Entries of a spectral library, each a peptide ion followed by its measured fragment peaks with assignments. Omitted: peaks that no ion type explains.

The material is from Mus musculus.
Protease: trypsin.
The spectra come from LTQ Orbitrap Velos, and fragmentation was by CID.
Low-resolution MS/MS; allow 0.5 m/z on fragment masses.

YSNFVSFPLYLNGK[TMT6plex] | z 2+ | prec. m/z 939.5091
376.32/7 y(1)
433.37/6 y(2)
547.30/10 y(3)
611.29/11 b(5)
660.35/8 y(4)
823.52/10 y(5)
827.41/12 b(7)-H2O
828.28/14 b(7)-NH3
845.24/18 b(7)
1033.62/100 y(7)
1034.65/18 y(7) M+1
1055.37/6 b(9)
1180.62/26 y(8)
1267.64/40 y(9)
1268.59/9 y(9) M+1
1313.71/6 b(11)-H2O
1366.78/7 y(10)
Estimated confidence: very strong

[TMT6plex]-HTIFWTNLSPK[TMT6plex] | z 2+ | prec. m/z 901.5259
367.26/11 b(1)
376.29/28 y(1)
468.37/21 b(2)
473.30/100 y(2)
560.37/33 y(3)
563.28/23 b(3)-H2O
581.32/42 b(3)
673.27/16 y(4)
728.47/43 b(4)
729.49/11 b(4) M+1
787.44/32 y(5)
870.57/38 y(6)-H2O
871.71/23 y(6)-H2O M+1
888.53/29 y(6)
892.60/83 precursor-H2O++
914.45/19 b(5)
997.63/16 b(6)-H2O
1015.56/16 b(6)
1074.51/49 y(7)
1129.52/29 b(7)
1221.61/78 y(8)
1222.63/21 y(8) M+1
1242.62/56 b(8)
1311.69/42 b(9)-H2O
1329.66/64 b(9)
1330.53/17 b(9) M+1
1334.65/18 y(9)
1435.79/48 y(10)
Estimated confidence: very strong